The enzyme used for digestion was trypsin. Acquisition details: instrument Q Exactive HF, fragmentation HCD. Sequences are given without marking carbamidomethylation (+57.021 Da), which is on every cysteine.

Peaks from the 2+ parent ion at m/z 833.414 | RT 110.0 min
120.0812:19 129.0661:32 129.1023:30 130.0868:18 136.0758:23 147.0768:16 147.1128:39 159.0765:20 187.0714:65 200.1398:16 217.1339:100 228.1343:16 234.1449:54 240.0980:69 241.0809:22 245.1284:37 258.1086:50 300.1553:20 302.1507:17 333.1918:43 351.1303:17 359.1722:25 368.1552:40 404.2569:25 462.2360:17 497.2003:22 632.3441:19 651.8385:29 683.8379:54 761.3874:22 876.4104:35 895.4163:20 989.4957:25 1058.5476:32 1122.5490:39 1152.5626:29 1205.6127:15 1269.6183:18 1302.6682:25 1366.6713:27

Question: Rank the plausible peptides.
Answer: GEIPFGGIQM(ox)TDGISK (confidence 99%)

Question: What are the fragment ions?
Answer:
120.0812: F immonium
129.1023: y_1-H2O
130.0868: y_1-NH3
147.1128: y_1
159.0765: a_2
187.0714: b_2
228.1343: int GGI
234.1449: y_2
300.1553: b_3
302.1507: int PFG
359.1722: int PFGG
651.8385: y_13-CH4SO++
683.8379: y_13++
895.4163: y_8
1058.5476: y_11-CH4SO
1122.5490: y_11
1205.6127: y_12-CH4SO
1269.6183: y_12
1302.6682: y_13-CH4SO
1366.6713: y_13
Likely interfering peptide: EQQEYLDEGLEWK, 2+, precursor 833.89. Ions: b_2 258.1086, y_2 333.1918, y_3 462.2360, y_5 632.3441, y_6 761.3874, y_7 876.4104, y_8 989.4957, y_9 1152.5626